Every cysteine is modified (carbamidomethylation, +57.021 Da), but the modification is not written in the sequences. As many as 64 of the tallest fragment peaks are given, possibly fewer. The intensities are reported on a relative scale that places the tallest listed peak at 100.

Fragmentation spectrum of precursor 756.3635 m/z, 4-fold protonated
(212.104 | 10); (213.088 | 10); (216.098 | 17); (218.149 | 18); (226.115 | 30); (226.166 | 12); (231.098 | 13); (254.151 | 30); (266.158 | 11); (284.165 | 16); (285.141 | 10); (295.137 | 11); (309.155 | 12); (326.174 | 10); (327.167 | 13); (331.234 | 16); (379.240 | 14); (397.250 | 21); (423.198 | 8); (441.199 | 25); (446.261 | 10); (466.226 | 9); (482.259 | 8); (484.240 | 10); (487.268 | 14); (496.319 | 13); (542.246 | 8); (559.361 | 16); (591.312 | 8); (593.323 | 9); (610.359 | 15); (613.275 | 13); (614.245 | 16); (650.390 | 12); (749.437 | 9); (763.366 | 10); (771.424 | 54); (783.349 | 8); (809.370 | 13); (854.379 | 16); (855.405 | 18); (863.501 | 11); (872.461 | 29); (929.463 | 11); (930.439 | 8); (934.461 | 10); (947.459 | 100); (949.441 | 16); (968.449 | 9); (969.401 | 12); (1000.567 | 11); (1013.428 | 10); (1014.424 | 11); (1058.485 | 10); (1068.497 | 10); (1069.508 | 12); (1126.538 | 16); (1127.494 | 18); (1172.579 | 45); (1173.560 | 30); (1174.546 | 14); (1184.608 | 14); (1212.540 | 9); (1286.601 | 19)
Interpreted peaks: 218.149 -> y2 +AK, 331.234 -> y3 +L, 446.261 -> y4 +D, 771.424 -> y7 +PDI, 1000.567 -> y9 +KT, 855.405 -> y15 2+, 1126.538 -> y20 2+, 327.167 -> b4-H2O, 326.174 -> internal PDI, 441.199 -> internal PDID, 614.245 -> internal PSQGED
Likeliest peptide: AATTNPSQGEDLKM(ox)DEGNFKTPDIDLAK
Confidence: fairly high
Competing matches: -
PTMs: oxidation on M14
Monoisotopic mass: 3021.4237 Da
Precursor mass error: +0.4 ppm
Share of listed intensity explained: 20%
Bonds covered: 7 of 27
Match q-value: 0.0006
From protein: Neural cell adhesion molecule 1 (Ncam1, P13595)
Residues: 1010-1037
Protein's organism: Mus musculus
Observed mass: 3021.425 Da
Stretches of unproven order: A1-Q8, G9-K13, M14-F19, K20-T21, P22-I24, A27-K28

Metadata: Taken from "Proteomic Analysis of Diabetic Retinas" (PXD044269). In terms of species, the sample is from Mus musculus. Sample details: strain: C57BL/6J; material: retina; extract: global proteome (no glycan enrichment). Proteins were cut into peptides with trypsin. How were the spectra acquired? On LTQ Orbitrap Velos, using HCD.